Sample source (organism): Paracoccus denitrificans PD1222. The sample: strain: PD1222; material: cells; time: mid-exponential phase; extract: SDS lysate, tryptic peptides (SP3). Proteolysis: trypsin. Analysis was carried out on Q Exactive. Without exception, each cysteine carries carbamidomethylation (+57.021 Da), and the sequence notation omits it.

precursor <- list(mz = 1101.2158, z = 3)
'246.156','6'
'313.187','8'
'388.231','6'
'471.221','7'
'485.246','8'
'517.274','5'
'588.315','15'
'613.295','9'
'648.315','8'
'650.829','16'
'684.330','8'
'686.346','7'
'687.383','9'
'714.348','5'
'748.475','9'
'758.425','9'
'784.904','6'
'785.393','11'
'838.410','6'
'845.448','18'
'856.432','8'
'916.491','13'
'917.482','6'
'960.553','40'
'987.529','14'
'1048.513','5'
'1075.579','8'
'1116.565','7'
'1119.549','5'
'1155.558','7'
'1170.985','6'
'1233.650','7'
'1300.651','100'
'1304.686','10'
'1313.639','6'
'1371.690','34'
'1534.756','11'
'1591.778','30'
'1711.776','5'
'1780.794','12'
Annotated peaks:
246.156	y2
388.231	y4
471.221	internal-PSSAQ
517.274	y5
588.315	y6
613.295	b7
650.829	y14^2
684.330	b8
686.346	y15^2
687.383	y7
758.425	y8
785.393	b9
838.410	b10-18
845.448	y9
856.432	b10
916.491	y10
987.529	y11
1116.565	y12
1155.558	b13
1300.651	y14
1313.639	b15
1371.690	y15
1534.756	y16
1591.778	y17
Proposed peptide: AAPSSAQATADALSALGNLGYAPSEAASAVAEAAAR, 0.99
Modified residues: none | Molecular formula: C139H225N41O52 | Error: +1.0 ppm | Intensity explained: 71% | Bond coverage: 20 of 35 | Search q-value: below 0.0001 | Source protein: Holliday junction branch migration complex subunit RuvA (ruvA, A1AZW3) | Observed mass: 3300.626 Da | Stretches of unproven order: A1-Q7, D11-L13, S14-A15, L16-L19, P23-S24, A35-R36